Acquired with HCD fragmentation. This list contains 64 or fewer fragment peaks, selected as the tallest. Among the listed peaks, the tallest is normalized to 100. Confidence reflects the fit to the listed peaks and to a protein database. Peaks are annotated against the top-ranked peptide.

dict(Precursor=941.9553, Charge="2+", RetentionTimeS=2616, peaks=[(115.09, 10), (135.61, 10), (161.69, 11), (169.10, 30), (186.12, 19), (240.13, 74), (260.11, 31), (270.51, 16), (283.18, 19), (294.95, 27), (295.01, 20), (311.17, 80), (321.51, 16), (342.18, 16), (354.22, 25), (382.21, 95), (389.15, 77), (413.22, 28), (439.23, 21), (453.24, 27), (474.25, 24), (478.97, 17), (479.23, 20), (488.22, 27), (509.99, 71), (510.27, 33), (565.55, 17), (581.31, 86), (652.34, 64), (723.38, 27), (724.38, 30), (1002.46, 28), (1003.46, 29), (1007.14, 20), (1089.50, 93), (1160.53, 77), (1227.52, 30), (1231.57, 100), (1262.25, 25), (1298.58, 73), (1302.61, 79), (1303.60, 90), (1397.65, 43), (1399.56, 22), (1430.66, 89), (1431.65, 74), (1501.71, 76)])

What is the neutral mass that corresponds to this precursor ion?
The calculation (m/z − 1.00728) × 2 returns 1881.896 Da.

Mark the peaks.
  474.25 y6
  1002.46 y12
  1089.50 y13
  1160.53 y14
  1231.57 y15
  1302.61 y16
  1430.66 y18
  1501.71 y19
  169.10 b2
  240.13 b3
  311.17 b4
  382.21 b5
  453.24 b6
  510.27 b7
  581.31 b8
  652.34 b9
  723.38 b10
  283.18 a4
  354.22 a5
  1003.46 y12 13C
  1303.60 y16 13C

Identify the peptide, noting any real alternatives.
PAAAAAGAAAASGGEEGVGGAGGR [almost certain]

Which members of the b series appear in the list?
b2, b3, b4, b5, b6, b7, b8, b9 and b10.

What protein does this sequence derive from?
Exocyst complex component 8 (EXOC8, Q8IYI6), residues 107 to 130.

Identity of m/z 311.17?
m/z 311.17 is identified as b4, representing the first 4 residues (PAAA), charge 1+.